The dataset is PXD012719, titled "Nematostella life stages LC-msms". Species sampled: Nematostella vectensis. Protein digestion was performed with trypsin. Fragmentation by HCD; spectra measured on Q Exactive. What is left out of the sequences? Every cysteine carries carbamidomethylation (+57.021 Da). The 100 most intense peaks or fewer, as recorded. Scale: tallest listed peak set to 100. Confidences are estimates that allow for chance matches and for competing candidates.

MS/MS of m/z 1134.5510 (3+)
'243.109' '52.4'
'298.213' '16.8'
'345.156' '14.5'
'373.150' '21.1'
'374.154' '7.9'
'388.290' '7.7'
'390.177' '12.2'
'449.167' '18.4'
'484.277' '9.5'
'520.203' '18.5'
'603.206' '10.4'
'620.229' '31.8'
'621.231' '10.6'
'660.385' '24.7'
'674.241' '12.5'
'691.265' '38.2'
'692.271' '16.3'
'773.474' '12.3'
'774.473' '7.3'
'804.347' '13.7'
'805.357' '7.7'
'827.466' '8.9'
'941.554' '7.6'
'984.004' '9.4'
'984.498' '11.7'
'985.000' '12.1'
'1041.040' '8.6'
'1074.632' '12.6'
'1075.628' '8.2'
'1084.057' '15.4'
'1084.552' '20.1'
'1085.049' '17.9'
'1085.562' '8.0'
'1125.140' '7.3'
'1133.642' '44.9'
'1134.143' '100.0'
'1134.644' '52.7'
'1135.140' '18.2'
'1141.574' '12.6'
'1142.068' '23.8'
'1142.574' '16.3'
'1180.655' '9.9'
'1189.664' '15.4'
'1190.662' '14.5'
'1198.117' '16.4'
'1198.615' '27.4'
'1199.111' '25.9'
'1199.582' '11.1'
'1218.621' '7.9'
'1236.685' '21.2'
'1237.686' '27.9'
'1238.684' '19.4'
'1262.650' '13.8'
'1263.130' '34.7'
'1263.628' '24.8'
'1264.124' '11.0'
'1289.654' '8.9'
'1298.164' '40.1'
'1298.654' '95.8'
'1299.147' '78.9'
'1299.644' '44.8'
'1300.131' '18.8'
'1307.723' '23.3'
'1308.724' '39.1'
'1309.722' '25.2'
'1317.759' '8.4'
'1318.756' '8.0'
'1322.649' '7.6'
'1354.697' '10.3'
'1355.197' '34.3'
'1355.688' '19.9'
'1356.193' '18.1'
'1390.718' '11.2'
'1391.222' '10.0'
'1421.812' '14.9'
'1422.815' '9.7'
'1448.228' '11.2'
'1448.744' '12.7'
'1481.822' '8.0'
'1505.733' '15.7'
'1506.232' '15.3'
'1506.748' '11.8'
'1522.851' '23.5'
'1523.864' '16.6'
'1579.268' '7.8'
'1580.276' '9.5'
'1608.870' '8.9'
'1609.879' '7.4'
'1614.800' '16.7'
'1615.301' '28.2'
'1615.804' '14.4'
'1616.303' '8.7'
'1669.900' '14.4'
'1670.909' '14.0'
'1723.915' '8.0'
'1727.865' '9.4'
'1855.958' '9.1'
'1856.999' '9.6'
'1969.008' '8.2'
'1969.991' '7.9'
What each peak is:
y5: 660.385
y6 +I: 773.474
y9 +STL: 1074.632
y10 +D: 1189.664
y11 +K: 1317.759
b5: 620.229
b6 +A: 691.265
b7 +I: 804.347
b5+i: 621.231
b6+i: 692.271
y6+i: 774.473
b7+i: 805.357
y9+i: 1075.628
y10+i: 1190.662
y11+i: 1318.756
Sequences that fit: {"(+42.01)-EAFDDAISELDSLQEESYKDSTLIMQLLR": 0.40}
Measured neutral mass: 3400.631 Da